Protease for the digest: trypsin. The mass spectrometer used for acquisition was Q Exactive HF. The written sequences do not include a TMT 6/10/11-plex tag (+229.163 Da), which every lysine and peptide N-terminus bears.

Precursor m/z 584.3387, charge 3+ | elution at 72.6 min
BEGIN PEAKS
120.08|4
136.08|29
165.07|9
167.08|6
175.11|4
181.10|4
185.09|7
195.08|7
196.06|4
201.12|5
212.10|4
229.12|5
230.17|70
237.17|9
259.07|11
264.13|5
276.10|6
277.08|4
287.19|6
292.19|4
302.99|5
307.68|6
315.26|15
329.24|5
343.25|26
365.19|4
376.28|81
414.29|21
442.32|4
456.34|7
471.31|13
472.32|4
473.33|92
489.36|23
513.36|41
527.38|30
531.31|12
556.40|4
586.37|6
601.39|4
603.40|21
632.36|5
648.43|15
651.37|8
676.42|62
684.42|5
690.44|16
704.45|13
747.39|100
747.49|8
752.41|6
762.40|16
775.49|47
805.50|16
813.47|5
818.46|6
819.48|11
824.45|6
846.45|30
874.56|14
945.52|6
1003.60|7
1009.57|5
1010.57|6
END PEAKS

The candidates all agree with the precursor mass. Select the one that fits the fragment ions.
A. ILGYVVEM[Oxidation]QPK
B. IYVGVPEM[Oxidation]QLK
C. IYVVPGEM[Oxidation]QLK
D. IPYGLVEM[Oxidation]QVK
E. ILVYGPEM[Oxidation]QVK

A; ILGYVVEM[Oxidation]QPK. Matched b and y ions stand at 11 for A, 3 for B, 4 for C, 3 for D and 5 for E.

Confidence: 99%
Ion assignments: 136.08 Imm-Y, 201.12 VE-CO internal, 229.12 VE internal, 230.17 tag ion, 237.17 y2(2+), 259.07 EM[Oxidation]-H2O internal, 276.10 M[Oxidation]Q internal, 277.08 EM[Oxidation] internal, 315.26 a1, 343.25 b1, 376.28 y1, 456.34 b2, 473.33 y2, 513.36 b3, 601.39 y3, 648.43 a4, 676.42 b4, 684.42 y4-CH4SO, 747.49 a5, 775.49 b5, 813.47 y5-CH4SO, 874.56 b6, 1003.60 b7